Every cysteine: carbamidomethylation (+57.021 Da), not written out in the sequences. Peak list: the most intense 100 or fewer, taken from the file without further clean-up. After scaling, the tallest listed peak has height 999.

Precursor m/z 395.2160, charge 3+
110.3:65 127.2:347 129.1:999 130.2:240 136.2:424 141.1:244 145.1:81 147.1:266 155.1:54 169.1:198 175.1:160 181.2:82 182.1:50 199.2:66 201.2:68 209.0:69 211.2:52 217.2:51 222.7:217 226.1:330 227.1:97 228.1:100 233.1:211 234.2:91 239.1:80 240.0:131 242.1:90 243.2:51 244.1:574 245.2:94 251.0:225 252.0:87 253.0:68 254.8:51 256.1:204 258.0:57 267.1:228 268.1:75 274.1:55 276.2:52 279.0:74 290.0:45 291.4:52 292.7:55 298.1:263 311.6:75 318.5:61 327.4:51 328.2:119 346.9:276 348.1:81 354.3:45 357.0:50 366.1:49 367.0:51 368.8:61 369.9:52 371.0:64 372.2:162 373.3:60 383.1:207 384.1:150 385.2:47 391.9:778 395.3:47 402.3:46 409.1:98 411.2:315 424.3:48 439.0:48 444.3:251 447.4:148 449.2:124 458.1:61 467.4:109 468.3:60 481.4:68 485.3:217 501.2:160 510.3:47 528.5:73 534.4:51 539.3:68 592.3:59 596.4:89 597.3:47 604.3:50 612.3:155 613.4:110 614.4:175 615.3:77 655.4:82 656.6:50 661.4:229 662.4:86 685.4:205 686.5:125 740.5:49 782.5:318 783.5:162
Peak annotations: 147.1 [y_1]; 244.1 [y_2]; 372.2 [y_3]; 485.3 [y_4]; 614.4 [y_5]; 685.4 [y_6]; 782.5 [y_7]; 391.9 [y_7²⁺]; 226.1 [y_2-H2O]; 354.3 [y_3-H2O]; 467.4 [y_4-H2O]; 596.4 [y_5-H2O]; 129.1 [b_2 or y_1-H2O]; 615.3 [y_5+i]; 783.5 [y_7+i]
Candidate: GAGSEPAEIKPK
Confidence: 99%
Mods: none
Molecular formula: C51H86N14O18
Monoisotopic mass: 1182.6245 Da
Precursor mass error: +1.4 ppm
Explained intensity: 33%
Cleavages seen: 7 of 11
Neutral mass: 1182.626 Da
Residues the ladder does not order: G1-E5

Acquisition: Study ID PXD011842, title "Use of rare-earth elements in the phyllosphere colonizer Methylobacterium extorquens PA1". Taxon: Methylorubrum extorquens PA1. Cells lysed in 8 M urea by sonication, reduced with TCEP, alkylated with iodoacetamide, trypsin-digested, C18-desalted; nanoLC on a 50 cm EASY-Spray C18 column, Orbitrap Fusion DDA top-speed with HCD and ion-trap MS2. Recorded for this sample: strain: PA1; material: bacterial cells. For digestion, trypsin was used. Fragmentation was carried out by HCD, with Orbitrap Fusion as the instrument. Expect fragment mass errors of up to 0.5 m/z.